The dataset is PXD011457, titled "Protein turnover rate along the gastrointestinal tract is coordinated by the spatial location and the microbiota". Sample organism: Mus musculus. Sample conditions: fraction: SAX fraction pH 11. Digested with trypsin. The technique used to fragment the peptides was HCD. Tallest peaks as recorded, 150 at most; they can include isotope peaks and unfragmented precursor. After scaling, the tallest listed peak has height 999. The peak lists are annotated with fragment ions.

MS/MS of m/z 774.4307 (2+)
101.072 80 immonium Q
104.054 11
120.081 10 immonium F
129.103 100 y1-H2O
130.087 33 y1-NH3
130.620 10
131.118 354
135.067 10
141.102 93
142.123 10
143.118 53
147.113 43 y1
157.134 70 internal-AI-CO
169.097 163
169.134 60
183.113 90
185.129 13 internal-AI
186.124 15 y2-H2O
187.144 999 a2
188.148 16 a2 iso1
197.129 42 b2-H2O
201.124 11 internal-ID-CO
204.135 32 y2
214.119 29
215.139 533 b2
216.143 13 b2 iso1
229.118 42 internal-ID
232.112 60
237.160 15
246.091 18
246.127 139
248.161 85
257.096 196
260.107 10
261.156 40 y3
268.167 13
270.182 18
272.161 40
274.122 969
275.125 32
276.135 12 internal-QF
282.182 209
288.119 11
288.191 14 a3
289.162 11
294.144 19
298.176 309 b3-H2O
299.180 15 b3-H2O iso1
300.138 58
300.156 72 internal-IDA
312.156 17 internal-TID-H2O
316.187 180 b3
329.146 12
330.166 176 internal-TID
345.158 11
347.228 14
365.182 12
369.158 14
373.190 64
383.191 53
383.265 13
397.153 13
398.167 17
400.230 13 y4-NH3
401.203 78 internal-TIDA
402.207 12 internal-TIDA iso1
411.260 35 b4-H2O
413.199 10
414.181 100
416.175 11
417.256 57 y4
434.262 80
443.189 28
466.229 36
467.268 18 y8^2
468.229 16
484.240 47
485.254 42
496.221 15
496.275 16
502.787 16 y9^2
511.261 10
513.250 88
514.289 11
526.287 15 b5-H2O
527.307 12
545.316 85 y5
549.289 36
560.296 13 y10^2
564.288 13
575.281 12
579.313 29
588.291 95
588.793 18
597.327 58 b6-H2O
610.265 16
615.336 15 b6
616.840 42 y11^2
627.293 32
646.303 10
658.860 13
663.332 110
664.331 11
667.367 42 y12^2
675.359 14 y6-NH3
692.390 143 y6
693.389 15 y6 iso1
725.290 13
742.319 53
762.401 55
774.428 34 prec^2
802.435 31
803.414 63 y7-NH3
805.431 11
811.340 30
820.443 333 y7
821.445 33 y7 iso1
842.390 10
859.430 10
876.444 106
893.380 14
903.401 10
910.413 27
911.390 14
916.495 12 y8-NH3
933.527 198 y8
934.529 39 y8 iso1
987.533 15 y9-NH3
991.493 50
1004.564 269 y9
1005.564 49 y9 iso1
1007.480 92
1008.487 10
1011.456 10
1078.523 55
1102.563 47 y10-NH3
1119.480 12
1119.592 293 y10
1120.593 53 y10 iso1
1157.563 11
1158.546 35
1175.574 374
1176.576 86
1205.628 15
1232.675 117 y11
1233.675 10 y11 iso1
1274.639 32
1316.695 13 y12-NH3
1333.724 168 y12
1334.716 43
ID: TLTIDAIQFQRGGK
Probability correct: 99%
Mass error: +0.1 ppm | Explained intensity: 51% | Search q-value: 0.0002 | From protein: Carnitine O-palmitoyltransferase 2, mitochondrial (Cpt2, P52825) | Protein's organism: Mus musculus | Observed mass: 1546.847 Da
Probable co-eluting peptide: LC[Carbamidomethyl]VPAMNVNDSVTK/2 at m/z 774.38, with y2 248.161, b2 274.122, y3 347.228, b3 373.190, y4 434.262, y5 549.289, y6 663.332, y7 762.401, y8 876.444, y9 1007.480, y10 1078.523, y11 1175.574, y12 1274.639